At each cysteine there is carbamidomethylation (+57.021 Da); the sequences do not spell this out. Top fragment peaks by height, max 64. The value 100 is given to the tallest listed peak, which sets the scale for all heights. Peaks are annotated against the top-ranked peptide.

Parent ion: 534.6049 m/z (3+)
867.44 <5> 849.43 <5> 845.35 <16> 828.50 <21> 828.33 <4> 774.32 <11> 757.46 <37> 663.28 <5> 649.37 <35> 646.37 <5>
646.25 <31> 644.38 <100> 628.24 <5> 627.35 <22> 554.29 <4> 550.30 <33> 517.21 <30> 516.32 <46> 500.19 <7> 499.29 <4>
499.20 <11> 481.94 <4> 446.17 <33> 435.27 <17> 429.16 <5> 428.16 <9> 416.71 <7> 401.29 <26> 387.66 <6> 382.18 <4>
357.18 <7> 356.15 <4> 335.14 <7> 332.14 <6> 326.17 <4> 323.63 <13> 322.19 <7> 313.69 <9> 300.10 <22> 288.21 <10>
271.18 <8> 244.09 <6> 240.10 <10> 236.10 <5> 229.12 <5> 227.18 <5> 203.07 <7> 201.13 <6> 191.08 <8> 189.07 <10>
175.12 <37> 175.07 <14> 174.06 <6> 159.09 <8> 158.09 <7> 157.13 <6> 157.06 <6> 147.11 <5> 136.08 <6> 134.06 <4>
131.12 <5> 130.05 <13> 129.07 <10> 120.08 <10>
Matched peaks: y(1)-NH3 = 158.09, y(1) = 175.12, internal DI-CO = 201.13, internal IL = 227.18, internal DI = 229.12, internal QD = 244.09, y(2)-NH3 = 271.18, y(2) = 288.21, b(2)-H2O = 300.10, y(5)-H2O 2+ = 313.69, b(3)-CH4SO = 382.18, y(3) = 401.29, b(3)-H2O = 428.16, b(3) = 446.17, b(4)-H2O = 499.20, y(4)-NH3 = 499.29, b(4)-NH3 = 500.19, y(4) = 516.32, b(4) = 517.21, y(5)-NH3 = 627.35, b(5)-H2O = 628.24, y(5) = 644.38, b(5) = 646.25, y(6) = 757.46, b(6) = 774.32, b(7)-NH3 = 828.33, y(7) = 828.50, b(7) = 845.35
Peptide candidates:
1. (+42.01)-M(+15.99)QQAEQALQDILR - moderate
Measured neutral mass: 1600.793 Da

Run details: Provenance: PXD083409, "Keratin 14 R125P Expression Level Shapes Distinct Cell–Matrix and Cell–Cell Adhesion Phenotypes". Sample source (organism): Homo sapiens. The sample: material: integrin adhesion complexes from keratinocytes; time: 72 h culture; extract: DTBP-crosslinked integrin adhesion complex isolation, in-gel trypsin digestion. Proteolytic enzyme: trypsin. Source instrument: Q Exactive HF.